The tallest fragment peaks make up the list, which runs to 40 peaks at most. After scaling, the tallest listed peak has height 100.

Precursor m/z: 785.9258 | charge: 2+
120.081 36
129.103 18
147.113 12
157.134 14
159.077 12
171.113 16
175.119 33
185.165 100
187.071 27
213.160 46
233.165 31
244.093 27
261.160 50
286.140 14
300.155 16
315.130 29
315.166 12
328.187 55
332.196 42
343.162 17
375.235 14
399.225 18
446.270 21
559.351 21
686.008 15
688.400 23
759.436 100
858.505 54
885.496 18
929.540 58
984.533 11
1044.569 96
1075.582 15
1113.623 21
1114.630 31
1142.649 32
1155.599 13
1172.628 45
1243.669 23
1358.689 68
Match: LVDAQDAVAELALSR
Est. probability: 0.50
Could also be: LVDAQDAVAELAISR (confidence 0.50)
Neutral mass: 1569.837 Da
Annotated peaks for the first candidate: {"759.436": "y7+", "185.165": "a2+", "1044.569": "y10+", "1358.689": "y13+", "929.540": "y9+", "328.187": "b3+", "858.505": "y8+", "213.160": "b2+", "1172.628": "y11+", "175.119": "y1+", "315.130": "internal-DAQ", "187.071": "internal-DA", "244.093": "internal-QD", "688.400": "y6+", "1243.669": "y12+", "559.351": "y5+", "446.270": "y4+", "399.225": "b4+", "171.113": "internal-AV", "300.155": "internal-VAE", "375.235": "y3+", "286.140": "internal-VDA", "1155.599": "y11-NH3+", "159.077": "internal-DA-CO"}

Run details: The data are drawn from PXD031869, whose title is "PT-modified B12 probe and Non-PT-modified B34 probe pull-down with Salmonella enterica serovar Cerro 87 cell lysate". Source species: Salmonella enterica subsp. enterica serovar Cerro. Sample details: strain: Cerro 87; material: cell lysate pull-down; medium: LB; treatment: PT-modified DNA probe B12 pull-down. The peptides come from proteins digested with trypsin. Instrument of acquisition: Q Exactive.